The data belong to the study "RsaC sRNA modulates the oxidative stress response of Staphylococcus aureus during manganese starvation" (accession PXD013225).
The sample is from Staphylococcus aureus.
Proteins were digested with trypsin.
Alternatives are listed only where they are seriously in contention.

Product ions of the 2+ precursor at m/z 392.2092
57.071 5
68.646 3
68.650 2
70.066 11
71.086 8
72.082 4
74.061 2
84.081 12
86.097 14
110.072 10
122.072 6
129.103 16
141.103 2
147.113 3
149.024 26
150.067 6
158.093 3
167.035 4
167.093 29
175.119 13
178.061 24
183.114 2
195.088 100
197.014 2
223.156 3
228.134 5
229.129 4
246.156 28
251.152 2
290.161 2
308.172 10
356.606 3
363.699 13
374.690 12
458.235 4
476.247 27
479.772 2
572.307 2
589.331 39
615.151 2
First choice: GHITEAR (prob. 0.99)
Modifications: none; Calculated mass: 782.4035 Da; Precursor mass error: +0.4 ppm; Backbone bonds with an ion: 5 of 6; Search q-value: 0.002; Source protein: Pyridoxal 5'-phosphate synthase subunit PdxS (pdxS, P60797); Residues: 86-92; Neutral mass: 782.404 Da; Peptide ends: one end was not made by the enzyme; Order not shown by the fragments: T4-E5
Marked peaks:
57.071 5 n/a
68.646 3 n/a
68.650 2 n/a
70.066 11 n/a
71.086 8 n/a
72.082 4 n/a
74.061 2 immonium T
84.081 12 n/a
86.097 14 immonium L/I
110.072 10 immonium H
122.072 6 n/a
129.103 16 n/a
141.103 2 n/a
147.113 3 n/a
149.024 26 n/a
150.067 6 n/a
158.093 3 y1-NH3
167.035 4 n/a
167.093 29 a2
175.119 13 y1
178.061 24 n/a
183.114 2 n/a
195.088 100 b2
197.014 2 n/a
223.156 3 int HI-CO
228.134 5 n/a
229.129 4 y2-NH3
246.156 28 y2
251.152 2 int HI
290.161 2 b3-H2O
308.172 10 b3
356.606 3 n/a
363.699 13 y6^2
374.690 12 n/a
458.235 4 y4-H2O
476.247 27 y4
479.772 2 n/a
572.307 2 y5-NH3
589.331 39 y5
615.151 2 n/a